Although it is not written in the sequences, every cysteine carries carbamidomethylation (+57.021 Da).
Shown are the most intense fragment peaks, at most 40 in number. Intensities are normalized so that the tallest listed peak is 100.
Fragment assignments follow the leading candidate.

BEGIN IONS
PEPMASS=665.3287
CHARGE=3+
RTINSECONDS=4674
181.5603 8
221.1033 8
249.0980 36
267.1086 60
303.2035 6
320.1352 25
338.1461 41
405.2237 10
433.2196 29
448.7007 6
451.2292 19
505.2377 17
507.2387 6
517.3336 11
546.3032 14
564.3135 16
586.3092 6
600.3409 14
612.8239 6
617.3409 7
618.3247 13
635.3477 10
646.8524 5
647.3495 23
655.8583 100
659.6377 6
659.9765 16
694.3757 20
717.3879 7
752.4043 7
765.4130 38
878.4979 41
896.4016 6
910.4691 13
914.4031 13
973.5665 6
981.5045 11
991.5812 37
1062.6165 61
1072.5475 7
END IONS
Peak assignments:
- y8, 910.47
- b8, 914.40
- y9, 981.50
- y6, 752.40
- b9 2+, 507.24
- b8-H2O 2+, 448.70
- b8-H2O, 896.40
Top candidate: GHVFEESQVAGTP(+15.99)M(+15.99)FVVK (prob. 30%); or something unlisted (prob. 70%)

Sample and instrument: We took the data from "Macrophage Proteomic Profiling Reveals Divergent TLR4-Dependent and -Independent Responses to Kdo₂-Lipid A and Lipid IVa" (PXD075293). Organism of origin: Mus musculus. Recorded for this sample: strain: immortalized bone-marrow-derived macrophages (iBMDM); material: cells; genotype: wild type; treatment: Pam3CSK4 priming then transfected Kdo2-lipid A (double stimulation); time: 6 h priming then 24 h transfection. The protease here was trypsin. Fragmentation was carried out by HCD, with LTQ Orbitrap Elite as the instrument.